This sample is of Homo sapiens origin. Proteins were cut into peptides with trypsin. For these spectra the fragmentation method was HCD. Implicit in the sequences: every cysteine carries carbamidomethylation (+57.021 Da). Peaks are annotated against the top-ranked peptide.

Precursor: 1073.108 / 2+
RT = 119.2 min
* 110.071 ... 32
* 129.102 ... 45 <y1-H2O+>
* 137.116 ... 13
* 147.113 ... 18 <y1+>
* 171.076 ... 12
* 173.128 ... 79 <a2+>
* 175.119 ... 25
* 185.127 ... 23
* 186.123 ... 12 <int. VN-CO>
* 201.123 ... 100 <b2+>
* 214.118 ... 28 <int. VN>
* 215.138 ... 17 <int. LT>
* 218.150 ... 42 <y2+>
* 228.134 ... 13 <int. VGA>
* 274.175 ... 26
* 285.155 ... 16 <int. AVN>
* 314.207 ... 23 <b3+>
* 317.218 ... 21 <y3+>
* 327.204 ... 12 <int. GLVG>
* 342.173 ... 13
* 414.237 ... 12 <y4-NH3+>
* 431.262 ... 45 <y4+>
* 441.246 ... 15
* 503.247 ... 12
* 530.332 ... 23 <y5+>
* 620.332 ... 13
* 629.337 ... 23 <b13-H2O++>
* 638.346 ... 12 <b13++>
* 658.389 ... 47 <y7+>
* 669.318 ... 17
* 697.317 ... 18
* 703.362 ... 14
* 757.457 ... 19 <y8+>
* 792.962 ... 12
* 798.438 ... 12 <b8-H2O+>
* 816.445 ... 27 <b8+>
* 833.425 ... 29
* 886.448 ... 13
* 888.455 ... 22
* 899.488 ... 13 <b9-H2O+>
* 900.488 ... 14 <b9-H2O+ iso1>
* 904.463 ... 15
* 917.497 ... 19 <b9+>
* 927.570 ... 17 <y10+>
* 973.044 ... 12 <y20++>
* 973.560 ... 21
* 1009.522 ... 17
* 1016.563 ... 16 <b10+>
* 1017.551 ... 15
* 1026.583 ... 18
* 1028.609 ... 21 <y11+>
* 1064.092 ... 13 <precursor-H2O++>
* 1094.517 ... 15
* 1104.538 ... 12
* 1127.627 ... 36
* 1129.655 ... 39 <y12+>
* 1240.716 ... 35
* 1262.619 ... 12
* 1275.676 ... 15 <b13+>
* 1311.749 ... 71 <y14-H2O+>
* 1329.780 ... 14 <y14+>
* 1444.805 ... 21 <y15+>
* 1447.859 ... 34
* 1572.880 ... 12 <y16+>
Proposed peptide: TVLTGTKDTVTTGLVGAVNVAK
Confidence: almost certain, 99%
Theoretical neutral mass: 2144.2052 Da; Intensity explained: 64%; Neutral mass: 2144.201 Da; Residues the ladder does not order: T1-V2, T4-T6, G16-A17